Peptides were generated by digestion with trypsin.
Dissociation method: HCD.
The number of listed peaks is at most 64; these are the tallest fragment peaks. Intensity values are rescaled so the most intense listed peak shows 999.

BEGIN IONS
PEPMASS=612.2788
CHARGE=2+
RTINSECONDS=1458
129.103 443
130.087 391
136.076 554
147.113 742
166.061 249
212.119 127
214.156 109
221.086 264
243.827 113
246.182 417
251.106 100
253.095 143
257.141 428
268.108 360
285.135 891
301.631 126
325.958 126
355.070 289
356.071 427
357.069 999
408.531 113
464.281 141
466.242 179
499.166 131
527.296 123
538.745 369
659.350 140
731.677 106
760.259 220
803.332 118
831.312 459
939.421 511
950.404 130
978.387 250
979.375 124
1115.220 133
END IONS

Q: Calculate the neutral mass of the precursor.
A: Result 1222.543 Da; calc: (m/z − 1.00728) × 2.

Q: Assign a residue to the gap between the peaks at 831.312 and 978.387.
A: Delta = 147.075; match: phenylalanine (F) (residue mass 147.068).

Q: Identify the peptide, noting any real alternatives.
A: FHDNMDAFVK (0.99)

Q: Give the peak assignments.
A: 129.103: y1-H2O, 130.087: y1-NH3, 147.113: y1, 246.182: y2, 253.095: internal-HD, 257.141: a2, 285.135: b2, 464.281: y4, 538.745: y9^2+, 760.259: b6, 831.312: b7, 939.421: y8, 978.387: b8